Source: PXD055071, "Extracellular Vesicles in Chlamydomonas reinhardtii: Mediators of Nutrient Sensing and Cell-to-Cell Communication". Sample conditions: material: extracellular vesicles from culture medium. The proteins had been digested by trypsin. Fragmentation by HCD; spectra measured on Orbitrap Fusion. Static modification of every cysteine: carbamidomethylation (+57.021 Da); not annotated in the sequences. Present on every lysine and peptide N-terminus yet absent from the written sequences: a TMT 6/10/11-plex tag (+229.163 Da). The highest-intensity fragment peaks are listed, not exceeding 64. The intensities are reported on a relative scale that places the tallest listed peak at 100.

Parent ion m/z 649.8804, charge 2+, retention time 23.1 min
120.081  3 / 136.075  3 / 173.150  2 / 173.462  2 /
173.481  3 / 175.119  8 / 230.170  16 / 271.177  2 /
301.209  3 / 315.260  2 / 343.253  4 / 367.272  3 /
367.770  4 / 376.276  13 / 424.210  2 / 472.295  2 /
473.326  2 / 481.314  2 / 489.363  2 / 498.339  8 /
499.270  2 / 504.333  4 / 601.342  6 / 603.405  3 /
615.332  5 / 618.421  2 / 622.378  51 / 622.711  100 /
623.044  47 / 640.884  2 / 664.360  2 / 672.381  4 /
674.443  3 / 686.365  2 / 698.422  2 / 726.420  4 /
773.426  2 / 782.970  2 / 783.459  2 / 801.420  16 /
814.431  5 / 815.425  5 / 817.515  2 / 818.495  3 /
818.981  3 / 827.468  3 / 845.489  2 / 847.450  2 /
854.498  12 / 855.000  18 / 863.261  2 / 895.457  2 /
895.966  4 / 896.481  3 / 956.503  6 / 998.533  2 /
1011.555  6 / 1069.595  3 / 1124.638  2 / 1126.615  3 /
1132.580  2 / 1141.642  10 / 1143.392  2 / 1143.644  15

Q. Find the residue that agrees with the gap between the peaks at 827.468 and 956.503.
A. The observed gap, 129.035, agrees with the residue mass of glutamate (E), 129.043.

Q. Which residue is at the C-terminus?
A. R, that is, arginine.

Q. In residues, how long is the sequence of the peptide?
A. 9 residues.

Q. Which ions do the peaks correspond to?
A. 175.119 = y1 +R, 498.339 = y4 +PLL, 698.422 = y6 +AE, 827.468 = y7 +E, 956.503 = y8 +E, 343.253 = b1 +L, 472.295 = b2 +E, 601.342 = b3 +E, 672.381 = b4 +A, 801.420 = b5 +E, 1011.555 = b7 +PL, 1124.638 = b8 +L, 271.177 = y2-NH3, 481.314 = y4-NH3, 315.260 = a1, 773.426 = a5, 640.884 = p-H2O++, 230.170 = cleaved tag

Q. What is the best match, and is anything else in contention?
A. LEEAEPLLR, 0.99

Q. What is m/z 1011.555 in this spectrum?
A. For m/z 1011.555, the assignment is b7: the first 7 residues (LEEAEPL), charge 1+.

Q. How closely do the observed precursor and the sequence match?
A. Since the calculated m/z is 649.8795, the error works out to +1.4 ppm.

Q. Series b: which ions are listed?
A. b1, b2, b3, b4, b5, b7 and b8.

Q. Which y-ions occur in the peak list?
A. y1, y4, y6, y7 and y8.